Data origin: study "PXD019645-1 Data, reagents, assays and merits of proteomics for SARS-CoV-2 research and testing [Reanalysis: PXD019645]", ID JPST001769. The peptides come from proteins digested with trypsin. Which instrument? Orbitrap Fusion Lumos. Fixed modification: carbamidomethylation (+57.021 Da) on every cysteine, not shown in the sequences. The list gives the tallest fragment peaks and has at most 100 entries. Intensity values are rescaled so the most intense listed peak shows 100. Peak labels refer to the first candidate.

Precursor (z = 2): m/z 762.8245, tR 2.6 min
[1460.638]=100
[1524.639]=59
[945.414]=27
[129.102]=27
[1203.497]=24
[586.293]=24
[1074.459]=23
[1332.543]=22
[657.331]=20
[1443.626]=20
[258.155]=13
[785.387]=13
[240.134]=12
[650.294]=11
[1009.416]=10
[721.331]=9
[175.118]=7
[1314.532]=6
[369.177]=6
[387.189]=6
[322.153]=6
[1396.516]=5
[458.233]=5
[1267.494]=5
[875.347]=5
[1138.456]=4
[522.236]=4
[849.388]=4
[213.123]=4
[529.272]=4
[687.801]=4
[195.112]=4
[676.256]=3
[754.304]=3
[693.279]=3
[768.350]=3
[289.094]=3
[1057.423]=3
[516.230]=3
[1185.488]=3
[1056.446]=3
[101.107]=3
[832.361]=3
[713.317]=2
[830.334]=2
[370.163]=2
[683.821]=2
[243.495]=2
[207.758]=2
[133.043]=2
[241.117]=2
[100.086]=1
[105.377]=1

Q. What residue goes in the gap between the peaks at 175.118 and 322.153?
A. Difference 147.035, in line with methionine (M) with oxidation (residue mass 147.035).

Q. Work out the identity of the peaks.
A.
m/z 101.107: a1
m/z 133.043: immonium C(cam)
m/z 175.118: y1
m/z 240.134: b2-H2O
m/z 241.117: b2-NH3
m/z 258.155: y2-CH4SO
m/z 322.153: y2
m/z 369.177: b3-H2O
m/z 370.163: b3-NH3
m/z 387.189: b3
m/z 458.233: y4-CH4SO
m/z 516.230: b4
m/z 522.236: y4
m/z 529.272: y5-CH4SO
m/z 586.293: y6-CH4SO
m/z 650.294: y6
m/z 657.331: y7-CH4SO
m/z 676.256: b5
m/z 721.331: y7
m/z 754.304: prec-NH3++
m/z 785.387: y8-CH4SO
m/z 832.361: y8-NH3
m/z 849.388: y8
m/z 875.347: b7
m/z 945.414: y9-CH4SO
m/z 1009.416: y9
m/z 1056.446: b10-H2O
m/z 1057.423: b10-NH3
m/z 1074.459: b10
m/z 1138.456: y10
m/z 1185.488: b11-H2O
m/z 1203.497: b11
m/z 1267.494: y11
m/z 1332.543: b12-H2O
m/z 1524.639: prec

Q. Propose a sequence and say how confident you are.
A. KEEECQAGAAEM[+15.9949]R
Posterior probability: 0.99
Other possibilities: -